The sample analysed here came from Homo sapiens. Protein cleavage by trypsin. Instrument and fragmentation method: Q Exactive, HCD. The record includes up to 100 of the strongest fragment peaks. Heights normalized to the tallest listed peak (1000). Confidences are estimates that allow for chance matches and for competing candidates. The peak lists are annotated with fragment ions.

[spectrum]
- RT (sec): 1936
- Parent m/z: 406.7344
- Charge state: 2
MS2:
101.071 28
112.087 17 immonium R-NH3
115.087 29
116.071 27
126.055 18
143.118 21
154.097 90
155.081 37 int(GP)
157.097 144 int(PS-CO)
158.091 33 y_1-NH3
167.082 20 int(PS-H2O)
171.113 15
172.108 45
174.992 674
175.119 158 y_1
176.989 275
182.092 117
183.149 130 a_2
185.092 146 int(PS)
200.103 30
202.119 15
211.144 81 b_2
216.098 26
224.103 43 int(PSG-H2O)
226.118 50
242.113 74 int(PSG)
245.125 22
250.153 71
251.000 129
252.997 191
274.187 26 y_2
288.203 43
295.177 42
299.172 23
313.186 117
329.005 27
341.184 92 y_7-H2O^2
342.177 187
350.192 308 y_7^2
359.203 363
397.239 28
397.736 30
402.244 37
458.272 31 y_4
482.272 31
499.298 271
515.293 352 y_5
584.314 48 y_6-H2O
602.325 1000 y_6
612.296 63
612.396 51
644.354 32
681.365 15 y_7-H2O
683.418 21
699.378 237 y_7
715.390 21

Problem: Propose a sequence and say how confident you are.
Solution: LPSGPSVR
Assignment confidence: firm
Alternative assignments: nothing close

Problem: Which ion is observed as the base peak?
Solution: The m/z 602.325 peak is y_6, meaning the last 6 residues (SGPSVR), charge 1+.

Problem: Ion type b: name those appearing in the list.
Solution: b2.

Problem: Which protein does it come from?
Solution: NADH dehydrogenase [ubiquinone] 1 subunit C1, mitochondrial (NDUFC1, O43677), residues 19 to 26.